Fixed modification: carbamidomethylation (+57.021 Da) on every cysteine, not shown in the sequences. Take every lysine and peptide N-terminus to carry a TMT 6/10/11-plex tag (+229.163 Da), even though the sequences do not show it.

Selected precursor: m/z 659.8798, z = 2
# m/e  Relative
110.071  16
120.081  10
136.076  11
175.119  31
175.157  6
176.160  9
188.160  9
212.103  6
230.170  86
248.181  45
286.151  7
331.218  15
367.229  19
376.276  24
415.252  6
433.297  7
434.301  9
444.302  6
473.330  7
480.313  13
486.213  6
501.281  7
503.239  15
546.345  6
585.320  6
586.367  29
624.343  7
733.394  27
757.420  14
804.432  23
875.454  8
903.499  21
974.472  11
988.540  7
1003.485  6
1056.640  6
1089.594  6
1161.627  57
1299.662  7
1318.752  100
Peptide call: TISSDAVLQR
Probability: 0.99
Other candidates: n/a
Chemical formula: C53[13C]4H100N15[15N]O19 | Bonds covered: 6 of 9 | Protein's organism: Homo sapiens | Order not fixed by the main ion series: S3-D5, L8-Q9
Ions assigned: 1318.75 [parent]; 230.17 [cleaved tag]; 175.12 [y1]; 586.37 [y5]; 733.39 [b5]; 804.43 [b6]; 903.50 [b7]; 331.22 [b1]; 875.45 [y8]; 988.54 [y9]; 286.15 [y2-NH3]; 444.30 [b2]

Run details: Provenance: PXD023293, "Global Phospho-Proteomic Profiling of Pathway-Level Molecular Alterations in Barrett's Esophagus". The sample originates from Homo sapiens. Sample conditions: material: esophageal biopsy; multiplexed: Barrett's esophagus, paired adjacent normal and non-Barrett's control biopsies. The enzyme used for digestion was trypsin. Tandem mass spectra were obtained on Q Exactive HF-X. Processing: isotope clusters collapsed and converted to charge 1; other peaks left as measured.